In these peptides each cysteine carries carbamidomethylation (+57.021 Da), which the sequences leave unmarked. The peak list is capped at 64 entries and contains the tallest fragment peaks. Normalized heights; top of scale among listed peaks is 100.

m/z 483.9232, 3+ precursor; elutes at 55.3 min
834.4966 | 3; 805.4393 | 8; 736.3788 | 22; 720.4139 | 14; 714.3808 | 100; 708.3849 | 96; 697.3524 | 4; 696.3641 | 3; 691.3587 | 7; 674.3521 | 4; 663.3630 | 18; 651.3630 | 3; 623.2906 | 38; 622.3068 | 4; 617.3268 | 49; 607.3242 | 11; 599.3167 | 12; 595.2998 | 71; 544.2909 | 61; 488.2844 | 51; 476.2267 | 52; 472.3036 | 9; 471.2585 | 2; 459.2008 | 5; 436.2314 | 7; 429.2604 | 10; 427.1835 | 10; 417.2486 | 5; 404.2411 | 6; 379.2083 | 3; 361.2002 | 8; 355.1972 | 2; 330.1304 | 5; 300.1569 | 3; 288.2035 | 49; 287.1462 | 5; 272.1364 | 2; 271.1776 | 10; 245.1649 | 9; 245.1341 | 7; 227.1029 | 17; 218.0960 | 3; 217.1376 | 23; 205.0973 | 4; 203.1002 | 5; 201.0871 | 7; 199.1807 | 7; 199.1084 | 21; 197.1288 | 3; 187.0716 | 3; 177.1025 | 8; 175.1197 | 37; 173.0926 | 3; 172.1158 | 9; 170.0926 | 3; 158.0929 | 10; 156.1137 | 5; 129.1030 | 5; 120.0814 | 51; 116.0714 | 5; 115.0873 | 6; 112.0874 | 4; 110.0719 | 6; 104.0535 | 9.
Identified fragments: 175.1197 y1 +R | 288.2035 y2 +I | 417.2486 y3 +E | 488.2844 y4 +A | 617.3268 y5 +E | 714.3808 y6 +P | 205.0973 b2 +GF | 361.2002 b3 +R | 476.2267 b4 +D | 623.2906 b5 +F | 736.3788 b6 +L | 158.0929 y1-NH3 | 271.1776 y2-NH3 | 471.2585 y4-NH3 | 599.3167 y5-H2O | 696.3641 y6-H2O | 697.3524 y6-NH3 | 459.2008 b4-NH3 | 177.1025 a2 | 595.2998 a5 | 708.3849 a6 | 173.0926 internal EA-CO | 199.1084 internal PE-CO | 201.0871 internal EA | 227.1029 internal PE | 272.1364 internal RD | 330.1304 internal EAE | 427.1835 internal PEAE | 112.0874 immonium R-NH3 | 120.0814 immonium F
Proposed peptide: GFRDFLPEAEIR
Probability correct: 99%
Chemical formula: C66H100N18O19
Monoisotopic mass: 1448.7412 Da
Precursor error: +4.5 ppm
Bond coverage: 10 of 11
Measured neutral mass: 1448.748 Da

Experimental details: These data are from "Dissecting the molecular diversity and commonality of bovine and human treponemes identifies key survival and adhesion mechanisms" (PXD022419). The sample: material: cell pellet. Digest: trypsin. Data acquired on Q Exactive.